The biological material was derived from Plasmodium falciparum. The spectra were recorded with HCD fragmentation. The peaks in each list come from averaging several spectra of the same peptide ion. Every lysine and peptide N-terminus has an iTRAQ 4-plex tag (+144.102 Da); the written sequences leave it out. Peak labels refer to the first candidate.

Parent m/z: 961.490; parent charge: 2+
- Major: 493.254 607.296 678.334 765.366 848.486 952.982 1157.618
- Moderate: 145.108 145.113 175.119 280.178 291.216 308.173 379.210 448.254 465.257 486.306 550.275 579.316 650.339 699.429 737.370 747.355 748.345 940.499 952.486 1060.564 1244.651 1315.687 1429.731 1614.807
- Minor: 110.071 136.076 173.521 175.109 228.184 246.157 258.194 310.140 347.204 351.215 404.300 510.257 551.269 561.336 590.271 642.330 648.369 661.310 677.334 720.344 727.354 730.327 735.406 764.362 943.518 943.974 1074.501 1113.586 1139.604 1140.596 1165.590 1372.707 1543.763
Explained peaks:
| m/z | ion |
|---|---|
| 175.119 | y1+ +R |
| 246.157 | y2+ +A |
| 347.204 | y3+ +T |
| 448.254 | y4+ +T |
| 561.336 | y5+ +I |
| 648.369 | y6+ +S |
| 735.406 | y7+ +S |
| 848.486 | y8+ +L |
| 1060.564 | y10+ +PD |
| 1157.618 | y11+ +P |
| 579.316 | y11++ |
| 1244.651 | y12+ +S |
| 1315.687 | y13+ +A |
| 1372.707 | y14+ +G |
| 1429.731 | y15+ +G |
| 1543.763 | y16+ +N |
| 1614.807 | y17+ +A |
| 308.173 | b1+ +Y |
| 379.210 | b2+ +A |
| 493.254 | b3+ +N |
| 550.275 | b4+ +G |
| 607.296 | b5+ +G |
| 678.334 | b6+ +A |
| 765.366 | b7+ +S |
| 1074.501 | b10+ +PPD |
| 1139.604 | y11-H2O+ |
| 1140.596 | y11-NH3+ |
| 590.271 | b5-NH3+ |
| 661.310 | b6-NH3+ |
| 747.355 | b7-H2O+ |
| 748.345 | b7-NH3+ |
| 280.178 | a1+ |
| 351.215 | a2+ |
| 465.257 | a3+ |
| 650.339 | a6+ |
| 737.370 | a7+ |
| 952.486 | precursor-H2O++ |
| 952.982 | precursor-NH3++ |
| 310.140 | int(PPD) |
| 510.257 | int(PPDLS) |
| 136.076 | immonium Y |
| 145.108 | intact tag |
| 551.269 | b4+ M+1 |
Possible peptides:
1. YANGGASPPDLSSITTAR: 99%
Modifications: only the fixed ones | Chemical formula: C79[13C]3H132N23[15N]O29 | Monoisotopic mass: 1920.9663 Da | Backbone bonds with an ion: 16 of 17 | Stretches of unproven order: P9-D10